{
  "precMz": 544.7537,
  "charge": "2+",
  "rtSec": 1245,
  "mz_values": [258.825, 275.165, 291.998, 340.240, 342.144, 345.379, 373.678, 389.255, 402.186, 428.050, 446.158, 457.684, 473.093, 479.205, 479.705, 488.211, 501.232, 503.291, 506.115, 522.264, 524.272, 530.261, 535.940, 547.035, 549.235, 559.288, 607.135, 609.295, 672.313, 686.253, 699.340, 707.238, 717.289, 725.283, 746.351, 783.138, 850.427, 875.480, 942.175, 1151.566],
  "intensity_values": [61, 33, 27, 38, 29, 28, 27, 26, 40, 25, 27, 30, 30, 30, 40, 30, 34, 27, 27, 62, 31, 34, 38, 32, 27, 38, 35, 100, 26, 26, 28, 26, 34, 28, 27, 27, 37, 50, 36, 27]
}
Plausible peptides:
* LGDGHSYSPR, 0.99
Calculated mass: 1087.5047 Da | Mass error: -10.9 ppm | Bonds covered: 5 of 9 | Residues whose order the peaks leave open: G2-D3, Y7-R10
Identified fragments:
m/z 522.26: y4
m/z 609.30: y5
m/z 746.35: y6
m/z 373.68: y6^2
m/z 402.19: y7^2
m/z 488.21: y9^2
m/z 479.21: y9-H2O^2
m/z 479.71: y9-NH3^2
m/z 549.24: b6-H2O

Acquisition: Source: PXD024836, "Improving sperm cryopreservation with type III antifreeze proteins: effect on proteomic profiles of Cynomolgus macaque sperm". Protease used: trypsin. The instrument was timsTOF Pro.